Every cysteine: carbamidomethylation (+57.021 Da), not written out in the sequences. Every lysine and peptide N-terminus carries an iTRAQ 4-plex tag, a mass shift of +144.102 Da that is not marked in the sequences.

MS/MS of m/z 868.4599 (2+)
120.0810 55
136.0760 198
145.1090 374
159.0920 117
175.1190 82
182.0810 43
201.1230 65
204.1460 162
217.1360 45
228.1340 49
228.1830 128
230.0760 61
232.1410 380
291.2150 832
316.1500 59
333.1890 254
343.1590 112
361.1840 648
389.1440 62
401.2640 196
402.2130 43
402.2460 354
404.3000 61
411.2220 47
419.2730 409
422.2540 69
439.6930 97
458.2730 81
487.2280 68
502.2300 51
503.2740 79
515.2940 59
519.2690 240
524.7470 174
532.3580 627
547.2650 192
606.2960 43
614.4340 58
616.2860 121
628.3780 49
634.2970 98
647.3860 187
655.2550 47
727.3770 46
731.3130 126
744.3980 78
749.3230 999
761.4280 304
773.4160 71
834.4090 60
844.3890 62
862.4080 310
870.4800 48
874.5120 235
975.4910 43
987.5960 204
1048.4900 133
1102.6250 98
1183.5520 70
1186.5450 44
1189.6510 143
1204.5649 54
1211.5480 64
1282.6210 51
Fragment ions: 145.1090 whole tag; 159.0920 imm. W; 204.1460 a1; 228.1340 internal LN; 230.0760 internal ND; 232.1410 b1; 291.2150 y1; 316.1500 internal SDL; 333.1890 a2; 343.1590 internal LND; 361.1840 b2; 389.1440 internal WSD; 401.2640 y2-H2O; 402.2460 y2-NH3; 419.2730 y2; 502.2300 internal WSDL; 519.2690 a3; 532.3580 y3; 547.2650 b3; 616.2860 b4-H2O; 634.2970 b4; 647.3860 y4; 731.3130 b5-H2O; 744.3980 y5-NH3; 749.3230 b5; 761.4280 y5; 834.4090 a6; 844.3890 b6-H2O; 862.4080 b6; 874.5120 y6; 975.4910 b7; 987.5960 y7; 1102.6250 y8; 1186.5450 b9-H2O; 1189.6510 y9; 1204.5649 b9
Possible sequences: {"SEWSDLLNDLQK": "high, 99%"}
Monoisotopic mass: 1734.9032 Da
Mass error: +1.2 ppm
Bond coverage: 11 of 11
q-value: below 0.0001
Residues the ladder does not order: none

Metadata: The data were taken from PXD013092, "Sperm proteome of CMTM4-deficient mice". Biological source: Mus musculus. Sample details: material: sperm; itraq mix: Cmtm4 knockout and wild type. Protein digestion was performed with trypsin. Acquisition was done on Q Exactive.